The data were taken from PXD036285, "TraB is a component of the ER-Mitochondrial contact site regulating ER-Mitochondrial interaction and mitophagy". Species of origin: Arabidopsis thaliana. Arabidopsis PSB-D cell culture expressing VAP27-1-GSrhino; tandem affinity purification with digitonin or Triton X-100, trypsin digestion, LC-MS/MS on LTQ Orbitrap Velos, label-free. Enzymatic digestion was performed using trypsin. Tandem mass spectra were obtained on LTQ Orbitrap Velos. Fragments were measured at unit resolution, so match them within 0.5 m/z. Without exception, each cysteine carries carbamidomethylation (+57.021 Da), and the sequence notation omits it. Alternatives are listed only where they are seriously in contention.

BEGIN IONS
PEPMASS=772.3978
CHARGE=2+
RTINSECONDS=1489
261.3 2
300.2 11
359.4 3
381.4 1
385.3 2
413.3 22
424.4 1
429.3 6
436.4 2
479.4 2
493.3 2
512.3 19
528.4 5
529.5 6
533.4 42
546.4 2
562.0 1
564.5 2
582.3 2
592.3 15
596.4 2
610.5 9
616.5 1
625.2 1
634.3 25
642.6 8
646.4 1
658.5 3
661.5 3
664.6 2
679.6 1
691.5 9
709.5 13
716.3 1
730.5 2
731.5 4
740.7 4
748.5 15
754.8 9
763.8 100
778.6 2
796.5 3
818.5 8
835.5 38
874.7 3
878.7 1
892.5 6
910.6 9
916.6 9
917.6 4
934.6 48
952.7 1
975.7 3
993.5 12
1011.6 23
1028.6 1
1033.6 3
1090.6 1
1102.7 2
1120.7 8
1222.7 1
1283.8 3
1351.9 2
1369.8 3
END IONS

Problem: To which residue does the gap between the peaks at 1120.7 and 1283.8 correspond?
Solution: Spacing 163.1 -> tyrosine (Y), residue mass 163.1.

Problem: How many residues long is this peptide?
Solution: Peptide length = 13 residues.

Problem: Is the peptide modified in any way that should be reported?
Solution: No, there is none to report.

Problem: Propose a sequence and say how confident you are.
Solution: IFYSVVSNTPNFR (confidence 0.99)

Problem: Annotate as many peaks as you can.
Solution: 533.4 = y4; 634.3 = y5; 748.5 = y6; 835.5 = y7; 934.6 = y8; 1033.6 = y9; 1120.7 = y10; 1283.8 = y11; 642.6 = y11^2+; 610.5 = b5; 709.5 = b6; 796.5 = b7; 910.6 = b8; 1011.6 = b9; 1222.7 = b11; 1369.8 = b12; 730.5 = y6-H2O; 731.5 = y6-NH3; 818.5 = y7-NH3; 916.6 = y8-H2O; 1102.7 = y10-H2O; 493.3 = b4-H2O; 592.3 = b5-H2O; 691.5 = b6-H2O; 778.6 = b7-H2O; 892.5 = b8-H2O; 993.5 = b9-H2O; 1090.6 = b10-H2O; 1351.9 = b12-H2O; 763.8 = precursor-H2O^2+

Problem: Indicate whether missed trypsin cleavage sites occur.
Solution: None present.

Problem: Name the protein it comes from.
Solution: Probable disease resistance protein At5g66910 (At5g66910, Q9FKZ0), residues 222 to 234 (not unique: other genes encoding it, 2).

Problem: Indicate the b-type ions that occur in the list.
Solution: b5, b6, b7, b8, b9, b11 and b12.

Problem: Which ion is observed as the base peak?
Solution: m/z 763.8 is labelled precursor-H2O^2+, which refers to the whole peptide after loss of water.